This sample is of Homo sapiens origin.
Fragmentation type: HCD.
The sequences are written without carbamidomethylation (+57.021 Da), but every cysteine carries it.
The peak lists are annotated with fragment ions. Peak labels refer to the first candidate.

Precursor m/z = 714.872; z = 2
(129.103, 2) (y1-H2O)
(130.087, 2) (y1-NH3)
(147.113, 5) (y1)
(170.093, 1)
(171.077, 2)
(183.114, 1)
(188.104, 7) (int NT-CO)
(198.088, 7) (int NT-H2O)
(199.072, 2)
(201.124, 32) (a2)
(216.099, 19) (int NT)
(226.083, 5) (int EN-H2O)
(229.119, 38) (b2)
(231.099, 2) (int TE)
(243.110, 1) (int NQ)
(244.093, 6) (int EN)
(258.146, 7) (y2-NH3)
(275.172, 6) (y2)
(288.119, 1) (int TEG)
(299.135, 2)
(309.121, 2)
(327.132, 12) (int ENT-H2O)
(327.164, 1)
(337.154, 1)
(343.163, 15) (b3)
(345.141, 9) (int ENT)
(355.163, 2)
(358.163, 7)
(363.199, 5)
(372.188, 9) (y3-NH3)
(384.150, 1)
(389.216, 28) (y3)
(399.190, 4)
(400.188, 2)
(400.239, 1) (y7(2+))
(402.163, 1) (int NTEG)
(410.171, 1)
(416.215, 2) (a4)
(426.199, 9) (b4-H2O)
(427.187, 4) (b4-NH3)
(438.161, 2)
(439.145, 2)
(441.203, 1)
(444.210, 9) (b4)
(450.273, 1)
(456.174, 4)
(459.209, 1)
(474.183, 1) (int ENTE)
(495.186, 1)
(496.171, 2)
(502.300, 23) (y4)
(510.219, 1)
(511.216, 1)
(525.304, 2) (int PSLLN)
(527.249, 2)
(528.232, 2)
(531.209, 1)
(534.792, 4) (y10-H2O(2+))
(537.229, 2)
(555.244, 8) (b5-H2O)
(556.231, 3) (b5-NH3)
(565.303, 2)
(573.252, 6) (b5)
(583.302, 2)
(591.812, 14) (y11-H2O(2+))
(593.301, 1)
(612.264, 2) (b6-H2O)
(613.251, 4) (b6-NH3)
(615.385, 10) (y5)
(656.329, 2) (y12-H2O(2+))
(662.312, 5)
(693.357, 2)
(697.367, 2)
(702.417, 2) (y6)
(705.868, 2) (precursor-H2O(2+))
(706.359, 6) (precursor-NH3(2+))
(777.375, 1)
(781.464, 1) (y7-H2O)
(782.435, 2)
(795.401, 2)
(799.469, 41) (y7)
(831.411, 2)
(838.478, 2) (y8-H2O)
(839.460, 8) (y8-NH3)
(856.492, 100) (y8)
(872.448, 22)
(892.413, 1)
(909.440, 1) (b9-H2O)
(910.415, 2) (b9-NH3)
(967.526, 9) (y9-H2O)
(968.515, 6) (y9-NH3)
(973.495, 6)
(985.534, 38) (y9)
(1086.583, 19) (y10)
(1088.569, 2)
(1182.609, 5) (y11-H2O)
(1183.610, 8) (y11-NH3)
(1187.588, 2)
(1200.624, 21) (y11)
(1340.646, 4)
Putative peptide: VENTEGPSLLNQK
Confidence: very strong, 99%
Modifications: none
Chemical formula: C60H101N17O23
Theoretical neutral mass: 1427.7256 Da
Source protein: Solute carrier family 2, facilitated glucose transporter member 12 (SLC2A12, Q8TD20)
Taxon: Homo sapiens
Precursor neutral mass: 1427.729 Da